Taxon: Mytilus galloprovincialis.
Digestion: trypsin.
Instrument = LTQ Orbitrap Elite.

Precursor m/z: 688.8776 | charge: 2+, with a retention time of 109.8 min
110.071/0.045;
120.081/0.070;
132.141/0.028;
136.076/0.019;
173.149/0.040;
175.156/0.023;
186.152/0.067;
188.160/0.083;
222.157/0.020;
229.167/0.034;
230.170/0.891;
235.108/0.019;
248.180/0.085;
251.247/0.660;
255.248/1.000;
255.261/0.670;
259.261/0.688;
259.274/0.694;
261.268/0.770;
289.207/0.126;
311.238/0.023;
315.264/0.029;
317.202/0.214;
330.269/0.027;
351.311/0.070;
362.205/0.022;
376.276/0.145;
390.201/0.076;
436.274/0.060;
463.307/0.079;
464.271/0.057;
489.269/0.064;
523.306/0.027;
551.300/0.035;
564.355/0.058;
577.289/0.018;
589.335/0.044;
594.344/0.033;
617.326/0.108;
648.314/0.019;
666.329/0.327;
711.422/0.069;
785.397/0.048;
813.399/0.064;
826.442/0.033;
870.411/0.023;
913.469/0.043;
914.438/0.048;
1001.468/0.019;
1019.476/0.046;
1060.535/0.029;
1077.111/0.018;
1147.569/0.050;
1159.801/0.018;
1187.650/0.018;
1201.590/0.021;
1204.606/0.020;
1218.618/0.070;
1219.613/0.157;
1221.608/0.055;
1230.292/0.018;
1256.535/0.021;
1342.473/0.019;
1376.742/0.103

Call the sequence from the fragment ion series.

The 2+ precursor ion, m/z 688.8776, has neutral mass 1375.741 Da.

y series (read from the C-terminus; start 19.018, water plus a proton):
y1 376.276: +357.258 = K(+229.16)
y2 463.307: +87.031 = S
y3 564.355: +101.048 = T
y4 711.422: +147.067 = F
y5 826.442: +115.020 = D
y6 913.469: +87.027 = S
y7 1060.535: +147.066 = F
Gap between the last y ion and the whole peptide (MH+): 316.21 = S with the terminal +229.16

b series, read from the N-terminus, beginning at a proton (1.007):
b1 317.202: +316.195 = S with the terminal +229.16
b2 464.271: +147.069 = F
b3 551.300: +87.029 = S
b4 666.329: +115.029 = D
b5 813.399: +147.070 = F
b6 914.438: +101.039 = T
b7 1001.468: +87.030 = S
Remaining mass between the last b ion and MH+ - H2O: 357.27 = K(+229.16)

The match is [TMT6plex]-SFSDFTSK[TMT6plex] (calculated mass 1375.739 Da).

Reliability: confident
Labelled peaks: [(376.276, "y1+ +K[TMT6plex]"), (463.307, "y2+ +S"), (564.355, "y3+ +T"), (711.422, "y4+ +F"), (826.442, "y5+ +D"), (913.469, "y6+ +S"), (1060.535, "y7+ +F"), (317.202, "b1+ +[TMT6plex]-S"), (464.271, "b2+ +F"), (551.300, "b3+ +S"), (666.329, "b4+ +D"), (813.399, "b5+ +F"), (914.438, "b6+ +T"), (1001.468, "b7+ +S"), (648.314, "b4-H2O+"), (289.207, "a1+"), (436.274, "a2+"), (523.306, "a3+"), (785.397, "a5+"), (1376.742, "p+"), (120.081, "imm. F"), (230.170, "cleaved tag")]